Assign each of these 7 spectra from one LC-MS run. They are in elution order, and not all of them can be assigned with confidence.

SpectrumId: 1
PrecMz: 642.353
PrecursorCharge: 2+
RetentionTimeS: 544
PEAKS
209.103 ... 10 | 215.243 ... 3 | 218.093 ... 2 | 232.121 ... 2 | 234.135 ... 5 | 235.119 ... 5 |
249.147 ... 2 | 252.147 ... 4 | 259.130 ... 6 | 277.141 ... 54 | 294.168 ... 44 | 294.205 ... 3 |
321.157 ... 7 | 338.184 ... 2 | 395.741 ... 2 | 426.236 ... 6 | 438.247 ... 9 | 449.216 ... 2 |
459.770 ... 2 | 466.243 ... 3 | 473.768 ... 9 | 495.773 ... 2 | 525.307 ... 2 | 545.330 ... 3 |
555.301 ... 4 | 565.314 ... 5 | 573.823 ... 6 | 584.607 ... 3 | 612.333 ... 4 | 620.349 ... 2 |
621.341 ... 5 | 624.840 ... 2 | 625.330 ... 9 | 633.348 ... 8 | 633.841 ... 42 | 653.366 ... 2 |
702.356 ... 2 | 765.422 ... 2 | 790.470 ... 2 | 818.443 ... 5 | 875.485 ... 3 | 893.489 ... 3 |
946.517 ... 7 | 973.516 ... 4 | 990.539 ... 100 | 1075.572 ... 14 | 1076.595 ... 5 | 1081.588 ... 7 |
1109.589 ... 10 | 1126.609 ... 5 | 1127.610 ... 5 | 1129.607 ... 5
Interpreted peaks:
990.54 y8
277.14 b2-NH3
294.17 b2
633.84 prec-NH3^2+
1109.59 b9
438.25 b7^2+
473.77 b8^2+
633.35 prec-H2O^2+
321.16 y2-NH3
1081.59 a9
946.52 b8
573.82 y9^2+
426.24 int(PQK[+72.0211])
565.31 y5
1129.61 y9-NH3
973.52 y8-NH3
555.30 b9^2+
466.24 y4
875.49 b7
893.49 y7
765.42 y6
449.22 y4-NH3
525.31 int(PQK[+72.0211]V)
495.77 y8^2+
653.37 int(PQK[+72.0211]VGA)
338.18 y2
Best candidate: HRPQK[+72.0211]VGAYR
How sure: 90%

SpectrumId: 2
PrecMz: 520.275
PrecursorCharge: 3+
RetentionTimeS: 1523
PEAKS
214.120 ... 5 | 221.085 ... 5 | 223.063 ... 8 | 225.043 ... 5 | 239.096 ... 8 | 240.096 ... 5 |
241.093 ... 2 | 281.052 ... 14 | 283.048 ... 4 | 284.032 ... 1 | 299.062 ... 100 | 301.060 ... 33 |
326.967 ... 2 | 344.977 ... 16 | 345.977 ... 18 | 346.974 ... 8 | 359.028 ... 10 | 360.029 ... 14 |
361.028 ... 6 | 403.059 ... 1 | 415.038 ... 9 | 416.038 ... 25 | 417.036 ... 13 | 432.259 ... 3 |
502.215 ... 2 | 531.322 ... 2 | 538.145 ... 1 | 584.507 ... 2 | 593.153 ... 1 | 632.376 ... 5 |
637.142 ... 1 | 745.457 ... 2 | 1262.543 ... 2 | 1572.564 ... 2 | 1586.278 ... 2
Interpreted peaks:
240.10 b2-H2O
632.38 y5
432.26 y3
745.46 y6
531.32 y4
Best candidate: QESEPDKLTVGK[+72.0211]R
How sure: 40%
Runners-up: other - 60%

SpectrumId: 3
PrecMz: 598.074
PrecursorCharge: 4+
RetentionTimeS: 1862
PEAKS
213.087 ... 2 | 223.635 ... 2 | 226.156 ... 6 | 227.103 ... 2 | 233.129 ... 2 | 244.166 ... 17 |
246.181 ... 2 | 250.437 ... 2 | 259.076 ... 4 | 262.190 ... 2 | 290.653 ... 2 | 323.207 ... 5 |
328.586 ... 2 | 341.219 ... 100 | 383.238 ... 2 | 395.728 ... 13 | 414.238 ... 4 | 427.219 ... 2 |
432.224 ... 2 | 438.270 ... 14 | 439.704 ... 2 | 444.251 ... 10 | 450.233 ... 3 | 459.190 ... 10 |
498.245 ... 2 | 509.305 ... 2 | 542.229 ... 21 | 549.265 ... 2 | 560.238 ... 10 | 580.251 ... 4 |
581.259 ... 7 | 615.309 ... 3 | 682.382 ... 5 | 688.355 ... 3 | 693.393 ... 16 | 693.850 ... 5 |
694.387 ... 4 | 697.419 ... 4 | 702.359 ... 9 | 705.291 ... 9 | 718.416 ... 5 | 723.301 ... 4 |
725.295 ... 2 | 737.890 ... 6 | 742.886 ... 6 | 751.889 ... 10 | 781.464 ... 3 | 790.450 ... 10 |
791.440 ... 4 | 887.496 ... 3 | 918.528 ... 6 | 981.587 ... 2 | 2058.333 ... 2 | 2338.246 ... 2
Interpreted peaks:
341.22 y3
244.17 y2
693.39 y7
438.27 y4
395.73 y8^2+
751.89 b13^2+
444.25 y9^2+
790.45 y8
702.36 b12^2+
742.89 b13-H2O^2+
226.16 y2-H2O
693.85 b12-NH3^2+
323.21 y3-H2O
887.50 y9
450.23 int(PPPSA)
615.31 b10^2+
509.31 y5
Best candidate: K[+72.0211]PM[+15.9949]KNKPGPYSSVPPPSAPPPK
How sure: 25%
Runners-up: KPM[+15.9949]K[+72.0211]NKPGPYSSVPPPSAPPPK - 5%; KPM[+15.9949]KNK[+72.0211]PGPYSSVPPPSAPPPK - 5%; other - 65%
The peaks do not settle the modification site.

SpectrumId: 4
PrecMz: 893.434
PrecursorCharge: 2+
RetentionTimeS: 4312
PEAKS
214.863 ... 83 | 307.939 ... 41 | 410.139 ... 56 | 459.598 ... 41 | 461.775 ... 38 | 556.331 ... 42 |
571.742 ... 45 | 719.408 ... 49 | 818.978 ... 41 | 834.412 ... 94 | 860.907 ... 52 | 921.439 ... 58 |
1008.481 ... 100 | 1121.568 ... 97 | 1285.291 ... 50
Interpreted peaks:
1008.48 y9
1121.57 y10
834.41 y7
921.44 y8
410.14 int(MYD)
Best candidate: AAMYDIISSPSK[+72.0211]DSTK
How sure: 35%
Runners-up: AAMYDIISSPSKDSTK[+72.0211] - 5%; other - 60%
The peaks do not settle the modification site.

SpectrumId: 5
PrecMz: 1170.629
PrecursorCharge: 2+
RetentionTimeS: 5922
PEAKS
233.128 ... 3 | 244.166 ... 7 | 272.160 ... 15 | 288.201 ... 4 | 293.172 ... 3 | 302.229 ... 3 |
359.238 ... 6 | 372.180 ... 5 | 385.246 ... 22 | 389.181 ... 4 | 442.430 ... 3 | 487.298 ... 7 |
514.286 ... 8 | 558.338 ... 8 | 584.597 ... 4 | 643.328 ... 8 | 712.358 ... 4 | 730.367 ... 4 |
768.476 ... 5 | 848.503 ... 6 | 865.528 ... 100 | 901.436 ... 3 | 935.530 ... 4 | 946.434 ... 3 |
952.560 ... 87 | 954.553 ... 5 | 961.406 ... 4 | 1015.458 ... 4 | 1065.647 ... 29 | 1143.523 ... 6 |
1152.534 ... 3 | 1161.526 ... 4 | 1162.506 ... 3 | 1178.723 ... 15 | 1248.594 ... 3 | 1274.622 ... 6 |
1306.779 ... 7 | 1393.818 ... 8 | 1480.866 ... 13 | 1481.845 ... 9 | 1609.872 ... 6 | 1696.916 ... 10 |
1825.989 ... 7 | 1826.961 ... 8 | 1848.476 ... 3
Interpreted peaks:
865.53 y8
952.56 y9
1065.65 y10
385.25 b3
1178.72 y11
272.16 b2
1480.87 y14
1696.92 y16
558.34 y5
643.33 b5
514.29 b4
1393.82 y13
1825.99 y17
244.17 a2
1306.78 y12
487.30 y4
1274.62 b11
1143.52 b10-H2O
359.24 y3
848.50 y8-NH3
1609.87 y15
768.48 y7
730.37 b6
935.53 y9-NH3
712.36 b6-H2O
288.20 y2
1161.53 b10
1015.46 b9-H2O
946.43 b8
Best candidate: K[+72.0211]ALEESESSQLISPPLAQAIR isolated at M+1
How sure: 90%

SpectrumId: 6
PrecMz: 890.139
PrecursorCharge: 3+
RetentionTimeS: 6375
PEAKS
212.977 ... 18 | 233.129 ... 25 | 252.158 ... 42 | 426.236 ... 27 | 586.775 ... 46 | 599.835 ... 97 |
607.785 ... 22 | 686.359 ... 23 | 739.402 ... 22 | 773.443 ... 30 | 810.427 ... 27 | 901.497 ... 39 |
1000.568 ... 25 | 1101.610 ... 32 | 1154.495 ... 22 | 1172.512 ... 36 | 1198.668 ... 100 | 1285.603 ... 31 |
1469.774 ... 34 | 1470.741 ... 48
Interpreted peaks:
1198.67 y11
599.84 y11^2+
586.78 b12^2+
901.50 y8
1172.51 b12
1101.61 y10
1285.60 b13
773.44 y7
426.24 int(PTVQ)
1000.57 y9
Best candidate: AAGGGSYK[+72.0211]GHVDILAPTVQELAALEK isolated at M+1
How sure: 40%
Runners-up: other - 60%

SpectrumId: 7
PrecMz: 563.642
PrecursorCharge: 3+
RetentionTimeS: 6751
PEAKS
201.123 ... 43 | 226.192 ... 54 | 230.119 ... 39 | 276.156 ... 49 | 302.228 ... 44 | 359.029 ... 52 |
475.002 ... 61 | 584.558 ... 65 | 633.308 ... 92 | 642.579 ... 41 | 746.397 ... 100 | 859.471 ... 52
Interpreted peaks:
746.40 y6
633.31 y5
859.47 y7
276.16 y2
Best candidate: TK[+72.0211]LDDLALLEDLEK isolated at M+1
How sure: 40%
Runners-up: other - 60%

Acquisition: The origin of the sample is Homo sapiens. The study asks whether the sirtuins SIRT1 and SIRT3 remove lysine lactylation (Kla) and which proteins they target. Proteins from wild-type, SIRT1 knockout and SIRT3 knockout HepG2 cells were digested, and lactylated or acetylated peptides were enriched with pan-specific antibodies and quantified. HepG2 cell lysates were digested in solution with trypsin. Peptides were enriched with pan anti-Kla or pan anti-Kac antibody beads in NETN buffer, eluted with 0.1% TFA, and analysed label-free on a Q Exactive HF. Sample conditions: strain: HepG2; material: cells; health: hepatoblastoma; genotype: SIRT1 knockout; extract: lysine lactylation peptide enrichment (pan anti-Kla). Protease: trypsin. MS2 spectra: HCD, acquired on Q Exactive HF.